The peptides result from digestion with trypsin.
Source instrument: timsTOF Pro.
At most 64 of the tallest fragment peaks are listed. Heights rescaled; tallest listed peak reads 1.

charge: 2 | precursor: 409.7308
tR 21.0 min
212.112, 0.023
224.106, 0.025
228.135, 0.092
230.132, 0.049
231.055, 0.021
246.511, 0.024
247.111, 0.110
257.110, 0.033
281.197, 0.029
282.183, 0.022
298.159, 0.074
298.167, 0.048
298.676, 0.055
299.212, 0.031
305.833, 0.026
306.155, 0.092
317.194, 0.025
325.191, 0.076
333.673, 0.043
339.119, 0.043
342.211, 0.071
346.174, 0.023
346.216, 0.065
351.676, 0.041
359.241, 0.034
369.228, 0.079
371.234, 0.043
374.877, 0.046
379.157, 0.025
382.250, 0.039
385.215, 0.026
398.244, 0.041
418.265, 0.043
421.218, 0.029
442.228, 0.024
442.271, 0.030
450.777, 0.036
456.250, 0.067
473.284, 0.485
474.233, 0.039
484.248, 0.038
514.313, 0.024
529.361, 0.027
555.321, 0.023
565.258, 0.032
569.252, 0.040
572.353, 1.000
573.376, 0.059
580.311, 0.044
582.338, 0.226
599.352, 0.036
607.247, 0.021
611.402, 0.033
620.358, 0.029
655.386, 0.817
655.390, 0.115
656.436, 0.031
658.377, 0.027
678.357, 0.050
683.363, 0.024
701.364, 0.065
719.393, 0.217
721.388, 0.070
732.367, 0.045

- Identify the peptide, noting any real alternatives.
  VM[Oxidation]VNIAR
Conf.: near certain
Could also be: none found

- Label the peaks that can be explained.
  247.11 [b2], 282.18 [b3-64], 342.21 [y3-17], 359.24 [y3], 398.24 [int VNIA], 473.28 [y4], 555.32 [y5-17], 572.35 [y5], 655.39 [y6-64], 719.39 [y6]